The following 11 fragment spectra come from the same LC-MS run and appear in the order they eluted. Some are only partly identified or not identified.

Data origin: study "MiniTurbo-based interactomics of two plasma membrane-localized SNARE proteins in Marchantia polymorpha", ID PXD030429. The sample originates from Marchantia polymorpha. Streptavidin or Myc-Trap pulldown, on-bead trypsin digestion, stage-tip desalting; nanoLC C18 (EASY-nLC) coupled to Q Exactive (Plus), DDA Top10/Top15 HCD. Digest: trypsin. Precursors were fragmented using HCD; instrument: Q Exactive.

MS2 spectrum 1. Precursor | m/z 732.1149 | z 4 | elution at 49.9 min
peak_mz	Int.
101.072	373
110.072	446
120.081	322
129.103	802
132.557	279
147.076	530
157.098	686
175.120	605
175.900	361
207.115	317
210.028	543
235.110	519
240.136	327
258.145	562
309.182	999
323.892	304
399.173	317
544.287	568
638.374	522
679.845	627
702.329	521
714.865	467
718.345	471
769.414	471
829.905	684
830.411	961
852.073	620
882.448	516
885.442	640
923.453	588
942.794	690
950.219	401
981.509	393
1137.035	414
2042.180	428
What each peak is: y16 2+ isotope 830.411; a2 129.103; b2 157.098; y16 2+ 829.905; y17-NH3 2+ 885.442; y1 175.120; b3 258.145; y6 638.374; y7 769.414; y14 2+ 714.865; imm(H) 110.072; imm(Q) 101.072; b3-H2O 240.136
Match: VGTIGSHVGQSNQTEAGHSLGHMGIGVHR at M+2 (prob. 0.80); or VGTIGSHVGQSN[+0.9840]QTEAGHSLGHMGIGVHR at M+1 (prob. 0.05)
Either deamidation, or the instrument picked a heavier isotope.
Measured neutral mass: 2924.430 Da (M+2 peak)

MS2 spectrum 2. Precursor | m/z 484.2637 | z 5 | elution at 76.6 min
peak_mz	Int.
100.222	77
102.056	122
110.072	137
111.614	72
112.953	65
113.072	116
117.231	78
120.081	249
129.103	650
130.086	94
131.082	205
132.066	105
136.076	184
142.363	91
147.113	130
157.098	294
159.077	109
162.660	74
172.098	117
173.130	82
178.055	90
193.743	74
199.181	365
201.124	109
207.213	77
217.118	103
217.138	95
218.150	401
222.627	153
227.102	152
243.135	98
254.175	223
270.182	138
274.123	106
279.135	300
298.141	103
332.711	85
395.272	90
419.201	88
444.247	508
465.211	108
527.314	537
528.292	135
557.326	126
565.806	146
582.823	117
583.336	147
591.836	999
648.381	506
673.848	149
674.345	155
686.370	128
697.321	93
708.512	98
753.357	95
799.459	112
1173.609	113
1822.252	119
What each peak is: y1-H2O 129.103; y4 444.247; y2 218.150; a2 131.082; y4 2+ 222.627; imm(H) 110.072; b5 528.292; y1 147.113; y6 686.370; y5 557.326; imm(E) 102.056; y7 799.459; b2 159.077; y2-NH3 201.124; internal PEA 298.141; y1-NH3 130.086; b8-H2O 2+ 419.201
Match: GTVRNPDDLDKVGHLLELPEAK at M+1 (prob. 0.90)
PTMs: none; Theoretical neutral mass: 2415.2758 Da; Bonds covered: 8 of 21; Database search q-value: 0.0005; Measured neutral mass: 2416.282 Da (M+1 peak)

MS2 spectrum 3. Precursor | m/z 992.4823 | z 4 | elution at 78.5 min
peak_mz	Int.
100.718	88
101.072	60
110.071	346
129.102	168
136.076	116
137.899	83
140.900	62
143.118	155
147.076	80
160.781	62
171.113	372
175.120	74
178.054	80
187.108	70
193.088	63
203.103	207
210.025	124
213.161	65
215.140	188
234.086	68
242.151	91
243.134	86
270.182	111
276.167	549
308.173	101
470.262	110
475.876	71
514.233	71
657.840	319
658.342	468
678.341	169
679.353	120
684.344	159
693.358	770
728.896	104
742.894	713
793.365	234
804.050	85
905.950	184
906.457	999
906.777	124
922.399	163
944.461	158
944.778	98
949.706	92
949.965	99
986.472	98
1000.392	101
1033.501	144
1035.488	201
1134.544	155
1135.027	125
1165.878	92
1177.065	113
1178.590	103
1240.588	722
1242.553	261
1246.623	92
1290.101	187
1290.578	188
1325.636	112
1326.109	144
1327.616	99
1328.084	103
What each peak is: b13 2+ 693.358; y22 2+ 1240.588; b14 2+ 742.894; y2 276.167; b12 2+ isotope 658.342; b2 171.113; imm(H) 110.071; b12 2+ 657.840; y7 793.365; y9 1035.488; internal LE-CO 215.140; y23 2+ 1290.101; y6 678.341; y8 922.399; b13-H2O 2+ 684.344; a2 143.118; y10 1134.544; y18 2+ 1033.501; imm(Y) 136.076; y24 2+ 1325.636; b3 270.182; b5 470.262; internal VHA 308.173; b18 2+ 949.965; internal AVA 242.151; internal LE 243.134; y1 175.120; internal SV 187.108; internal IV 213.161
Match: VAVAEKESTYVHAVPDSDSREPDAYIVLEDSVTDTR at M+3 (prob. 0.90)
PTMs: none; Theoretical neutral mass: 3962.9021 Da; Bonds covered: 14 of 35; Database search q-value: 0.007; Measured neutral mass: 3965.900 Da (M+3 peak)

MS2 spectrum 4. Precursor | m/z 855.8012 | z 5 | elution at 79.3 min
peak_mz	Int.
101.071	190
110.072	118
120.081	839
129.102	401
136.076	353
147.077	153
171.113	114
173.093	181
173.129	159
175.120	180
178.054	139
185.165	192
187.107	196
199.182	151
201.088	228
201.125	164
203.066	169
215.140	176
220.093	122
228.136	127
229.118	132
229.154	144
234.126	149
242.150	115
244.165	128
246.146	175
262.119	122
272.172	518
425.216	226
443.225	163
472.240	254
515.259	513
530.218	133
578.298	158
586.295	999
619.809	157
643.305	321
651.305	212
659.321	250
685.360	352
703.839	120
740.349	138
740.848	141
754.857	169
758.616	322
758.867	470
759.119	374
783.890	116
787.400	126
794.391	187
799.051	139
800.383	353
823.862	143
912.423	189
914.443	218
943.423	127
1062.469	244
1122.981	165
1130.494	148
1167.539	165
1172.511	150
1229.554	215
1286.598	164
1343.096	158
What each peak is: y5 586.295; imm(F) 120.081; y2 272.172; y4 515.259; y7 800.383; y6 685.360; b6 643.305; b2 201.088; y8 914.443; imm(Q) 101.071; a2 173.093; y1 175.120; internal NSQL 443.225; b21 2+ 1130.494; b5 530.218; internal VAA 242.150
Match: AENSQLIDEADIDDDRASDGEVAANRDLVNFNDVANEPR at M+2 (prob. 0.80)
Measured neutral mass: 4273.970 Da (M+2 peak)

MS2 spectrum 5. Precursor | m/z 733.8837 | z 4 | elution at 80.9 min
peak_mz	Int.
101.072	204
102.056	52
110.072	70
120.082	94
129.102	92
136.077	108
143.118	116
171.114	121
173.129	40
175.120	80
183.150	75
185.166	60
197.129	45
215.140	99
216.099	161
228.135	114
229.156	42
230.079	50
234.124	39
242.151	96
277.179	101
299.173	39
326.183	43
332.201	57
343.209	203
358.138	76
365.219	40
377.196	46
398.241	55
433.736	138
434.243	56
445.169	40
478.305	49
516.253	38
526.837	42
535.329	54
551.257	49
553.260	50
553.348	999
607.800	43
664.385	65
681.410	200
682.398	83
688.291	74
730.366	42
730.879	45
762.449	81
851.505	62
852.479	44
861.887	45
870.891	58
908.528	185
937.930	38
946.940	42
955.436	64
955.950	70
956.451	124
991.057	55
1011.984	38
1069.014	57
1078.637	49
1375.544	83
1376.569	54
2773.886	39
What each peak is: y5 553.348; imm(Q) 101.072; y3 343.209; y6 681.410; y9 908.528; internal QS 216.099; internal LG 171.114; internal LG-CO 143.118; internal GLG 228.135; y5 2+ 277.179; internal LQ 242.151; y1 175.120; b3 358.138; b13 2+ 688.291; y6-NH3 664.385; b19 2+ 955.436; y8 851.505; b22 2+ 1069.014; imm(E) 102.056; b2 230.079; internal PPLGL 478.305; y11 1078.637; b17-NH3 2+ 861.887; y3-NH3 326.183; b19-NH3 2+ 946.940; internal PPLG 365.219; b4 445.169; internal GLQ 299.173; b20 2+ 1011.984
Match: NDQSQGTEEKSGNPPLGLGLGGLQPLPAR at M+2 (prob. 0.90)
PTMs: none; Theoretical neutral mass: 2929.4894 Da; Bonds covered: 13 of 28; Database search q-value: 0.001; Measured neutral mass: 2931.506 Da (M+2 peak)

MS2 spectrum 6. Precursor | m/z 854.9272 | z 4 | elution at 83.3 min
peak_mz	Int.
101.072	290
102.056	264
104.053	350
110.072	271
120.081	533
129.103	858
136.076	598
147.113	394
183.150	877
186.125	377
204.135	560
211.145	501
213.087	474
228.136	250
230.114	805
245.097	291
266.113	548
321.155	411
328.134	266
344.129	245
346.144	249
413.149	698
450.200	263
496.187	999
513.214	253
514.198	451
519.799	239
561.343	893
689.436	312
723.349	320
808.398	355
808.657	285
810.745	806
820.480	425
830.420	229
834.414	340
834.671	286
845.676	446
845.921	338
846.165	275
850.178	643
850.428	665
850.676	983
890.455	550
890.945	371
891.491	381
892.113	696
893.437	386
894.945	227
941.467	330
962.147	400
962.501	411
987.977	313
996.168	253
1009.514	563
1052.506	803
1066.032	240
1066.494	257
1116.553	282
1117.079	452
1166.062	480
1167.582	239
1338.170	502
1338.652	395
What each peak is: p-NH3 4+ 2nd isotope 850.676; y5 561.343; y1-H2O 129.103; b4-NH3 413.149; y23 3+ 892.113; p-NH3 4+ isotope 850.428; p-NH3 4+ 850.178; y17 2+ 1009.514; y2 204.135; y15 2+ 890.455; b3-NH3 266.113; imm(F) 120.081; b5-NH3 514.198; y7 820.480; y25 3+ 962.147; y1 147.113; y2-H2O 186.125; imm(M) 104.053; b7-H2O 723.349; y6 689.436; a1 101.072; y19 2+ 1116.553; imm(H) 110.072; internal PM[+15.9949]T-H2O 328.134; imm(E) 102.056; b5-H2O 513.214; internal PM[+15.9949]T 346.144; internal PDM 344.129; y18 2+ 1066.032; y9 2+ 519.799
Match: QGPM[+15.9949]TPLPDMVTIHTPKEEEEFAMKPFIGK at M+2 (prob. 0.90)
PTMs: oxidation on M4; Theoretical neutral mass: 3413.6710 Da; Bonds covered: 12 of 29; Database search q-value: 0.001; Measured neutral mass: 3415.680 Da (M+2 peak)

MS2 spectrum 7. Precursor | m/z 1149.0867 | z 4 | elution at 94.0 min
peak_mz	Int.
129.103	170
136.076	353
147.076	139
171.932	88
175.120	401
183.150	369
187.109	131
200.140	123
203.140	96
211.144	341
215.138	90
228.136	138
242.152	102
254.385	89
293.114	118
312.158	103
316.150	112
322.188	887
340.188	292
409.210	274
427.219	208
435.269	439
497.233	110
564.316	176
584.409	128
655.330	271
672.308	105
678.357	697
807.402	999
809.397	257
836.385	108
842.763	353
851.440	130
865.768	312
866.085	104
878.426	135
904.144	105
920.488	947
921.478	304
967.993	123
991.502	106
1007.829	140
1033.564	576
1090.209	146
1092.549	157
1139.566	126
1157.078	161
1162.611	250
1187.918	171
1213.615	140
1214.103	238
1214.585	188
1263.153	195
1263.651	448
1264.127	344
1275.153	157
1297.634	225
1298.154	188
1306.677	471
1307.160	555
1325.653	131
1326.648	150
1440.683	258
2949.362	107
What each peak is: y6 807.402; y7 920.488; y2 322.188; y5 678.357; y8 1033.564; b24 2+ 1306.677; b23 2+ isotope 1263.651; y3 435.269; y1 175.120; internal LP-CO 183.150; imm(Y) 136.076; internal LP 211.144; internal PIE 340.188; internal PIESLD 655.330; y11 1440.683; b22 3+ 809.397; y9 1162.611; b24-H2O 2+ 1297.634; internal SPIE 427.219; b23 2+ 1263.153; b24-NH3 2+ 1298.154; y4 564.316; b2 2+ 129.103; b19 2+ 1092.549; y10 isotope 1326.648; b22 2+ 1213.615; internal SV 187.109; y10 1325.653; b5 584.409; internal YE 293.114; internal SVE 316.150; internal IGA 242.152; internal TL 215.138
Match: KKTLLPDANYSVEQHQAM[+15.9949]IGANVSPIESLDYELIENELFR at M+2 (prob. 0.75); or KKTLLPDAN[+0.9840]YSVEQHQAM[+15.9949]IGANVSPIESLDYELIENELFR at M+1 (prob. 0.10)
Either deamidation, or the instrument picked a heavier isotope.
Measured neutral mass: 4592.318 Da (M+2 peak)

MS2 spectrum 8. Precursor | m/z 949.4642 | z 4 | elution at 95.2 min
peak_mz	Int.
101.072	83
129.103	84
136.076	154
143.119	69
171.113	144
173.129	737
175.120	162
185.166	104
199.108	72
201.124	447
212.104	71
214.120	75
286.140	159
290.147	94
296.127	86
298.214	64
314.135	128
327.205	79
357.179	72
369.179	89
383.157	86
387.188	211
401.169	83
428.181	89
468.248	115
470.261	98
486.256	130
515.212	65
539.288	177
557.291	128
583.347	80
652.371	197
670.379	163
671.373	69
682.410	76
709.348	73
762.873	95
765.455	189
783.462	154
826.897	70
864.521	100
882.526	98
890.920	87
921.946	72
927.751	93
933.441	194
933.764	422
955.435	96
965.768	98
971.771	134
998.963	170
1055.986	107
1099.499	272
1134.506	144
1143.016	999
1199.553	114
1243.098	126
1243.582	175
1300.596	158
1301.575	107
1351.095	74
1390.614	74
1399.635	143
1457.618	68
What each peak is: y19 2+ 1143.016; a2 173.129; b2 201.124; y18 2+ 1099.499; b4 387.188; b7-H2O 652.371; y24 3+ 933.441; b8-H2O 765.455; b6-H2O 539.288; y16 2+ 998.963; b7 670.379; y1 175.120; internal VAD 286.140; y22 2+ 1300.596; b8 783.462; imm(Y) 136.076; internal VA 171.113; y19-NH3 2+ 1134.506; y24 2+ 1399.635; b5 486.256; internal PTD 314.135; b6 557.291; b5-H2O 468.248; y20 2+ 1199.553; y17 2+ 1055.986; b9-H2O 864.521; b9 882.526; y15 2+ 955.435; y2 290.147; internal NPTD 428.181; b4-H2O 369.179; y14 2+ 890.920; internal PTD-H2O 296.127; internal PTDS 401.169; imm(Q) 101.072; internal LVN 327.205; internal VN 214.120; y23 2+ 1351.095; y24-H2O 2+ 1390.614; internal PT 199.108; internal ADVA 357.179; internal NP 212.104; y13 2+ 826.897; internal VA-CO 143.119; internal ALL 298.214
Match: TVADVALLVNPTDSISSNSEQESYEDLIREVEDR at M+1 (prob. 0.98)
PTMs: none; Theoretical neutral mass: 3792.8178 Da; Bonds covered: 20 of 33; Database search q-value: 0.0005; Measured neutral mass: 3793.828 Da (M+1 peak)

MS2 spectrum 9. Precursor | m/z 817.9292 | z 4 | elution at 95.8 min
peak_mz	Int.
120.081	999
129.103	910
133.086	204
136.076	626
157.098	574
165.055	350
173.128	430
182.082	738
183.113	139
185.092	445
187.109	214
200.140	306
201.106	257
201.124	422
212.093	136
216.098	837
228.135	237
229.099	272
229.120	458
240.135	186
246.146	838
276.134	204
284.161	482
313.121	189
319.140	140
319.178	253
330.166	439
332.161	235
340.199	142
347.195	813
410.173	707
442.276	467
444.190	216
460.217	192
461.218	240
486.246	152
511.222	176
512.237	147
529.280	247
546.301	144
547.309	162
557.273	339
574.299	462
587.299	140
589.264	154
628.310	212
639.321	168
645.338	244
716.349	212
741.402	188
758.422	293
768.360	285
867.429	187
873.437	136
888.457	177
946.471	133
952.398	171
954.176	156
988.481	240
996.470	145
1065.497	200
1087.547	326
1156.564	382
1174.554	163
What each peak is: imm(F) 120.081; y1 182.082; y3 410.173; imm(Y) 136.076; a2 157.098; b2 185.092; internal TDL 330.166; y6 768.360; b3 332.161; b9 1065.497; b4 460.217; y2 313.121; y7 867.429; y15-H2O 2+ 888.457; y4 511.222; b8 952.398; y5 639.321; b5 589.264; y8 996.470; internal KPN 340.199
Match: SPFQEFTDLLAKPNKITVLEEVEKTPMY at M+1 (prob. 0.98)
PTMs: none; Theoretical neutral mass: 3266.6785 Da; Bonds covered: 14 of 27; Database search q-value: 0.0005; Measured neutral mass: 3267.688 Da (M+1 peak)

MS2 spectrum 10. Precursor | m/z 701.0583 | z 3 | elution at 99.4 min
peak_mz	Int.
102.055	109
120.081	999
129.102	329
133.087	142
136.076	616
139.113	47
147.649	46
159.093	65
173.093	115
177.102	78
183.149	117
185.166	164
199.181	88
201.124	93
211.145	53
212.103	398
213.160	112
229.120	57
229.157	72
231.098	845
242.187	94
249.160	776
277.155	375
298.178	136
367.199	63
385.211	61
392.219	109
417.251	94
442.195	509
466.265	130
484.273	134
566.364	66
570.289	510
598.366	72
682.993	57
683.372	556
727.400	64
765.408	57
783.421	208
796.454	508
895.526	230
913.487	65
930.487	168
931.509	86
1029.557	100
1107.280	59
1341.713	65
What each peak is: imm(F) 120.081; y2 231.098; a2 249.160; imm(Y) 136.076; y6 683.372; y5 570.289; y4 442.195; y7 796.454; internal PN 212.103; b2 277.155; y8 895.526; internal VL-CO 185.166; internal PLS 298.178; internal PLSSV 484.273; internal LP-CO 183.149; internal VL 213.160; imm(E) 102.055; internal LK 242.187; internal GFVI 417.251; internal LS 201.124; internal PLSS 385.211; internal LP 211.145
Match: YLPLSSVLEGFVILKPNPD (prob. 0.90)
PTMs: none; Theoretical neutral mass: 2100.1507 Da; Bonds covered: 7 of 18; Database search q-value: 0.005; Measured neutral mass: 2100.153 Da

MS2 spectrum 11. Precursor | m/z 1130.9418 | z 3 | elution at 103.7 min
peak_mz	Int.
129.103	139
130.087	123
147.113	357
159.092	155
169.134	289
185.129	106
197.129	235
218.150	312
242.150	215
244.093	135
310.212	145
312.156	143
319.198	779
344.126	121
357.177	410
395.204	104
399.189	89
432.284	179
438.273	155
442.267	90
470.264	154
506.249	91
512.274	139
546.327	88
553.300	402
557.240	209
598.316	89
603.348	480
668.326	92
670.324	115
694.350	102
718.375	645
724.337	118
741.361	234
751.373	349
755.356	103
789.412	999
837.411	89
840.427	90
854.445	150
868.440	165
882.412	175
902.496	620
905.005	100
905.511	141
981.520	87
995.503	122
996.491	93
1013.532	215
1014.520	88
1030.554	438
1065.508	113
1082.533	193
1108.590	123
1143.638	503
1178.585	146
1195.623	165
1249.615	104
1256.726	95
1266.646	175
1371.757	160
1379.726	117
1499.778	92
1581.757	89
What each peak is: y8 789.412; y3 319.198; y7 718.375; y9 902.496; y11 1143.638; y6 603.348; y10 1030.554; internal LQD 357.177; internal PVLQD 553.300; y1 147.113; y2 218.150; internal PV-CO 169.134; internal PV 197.129; b7 741.361; y10-NH3 1013.532; internal LQ 242.150; internal PMDNV 557.240; b10 1082.533; y4 432.284; b12 1266.646; b11 1195.623; y13 1371.757; internal PVLQ 438.273; internal LQDI 470.264; b8 854.445; b11-NH3 1178.585; internal PVL 310.212; internal DPV 312.156; y17 2+ isotope 905.511; y1-H2O 129.103; internal QD 244.093; y1-NH3 130.087; internal PMD 344.126; b7-NH3 724.337; b13 1379.726; internal PMDNVL 670.324; b10-NH3 1065.508; b2 185.129; y8 2+ 395.204; b12-NH3 1249.615; y17 2+ 905.005; y12 1256.726; internal SDPV 399.189; b8-NH3 837.411; y5 546.327
Match: LAPMDNVLNNLALSDPVLQDILQLADGNITAK at M+1 (prob. 0.98)
PTMs: none; Theoretical neutral mass: 3388.7912 Da; Bonds covered: 21 of 31; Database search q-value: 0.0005; Measured neutral mass: 3389.804 Da (M+1 peak)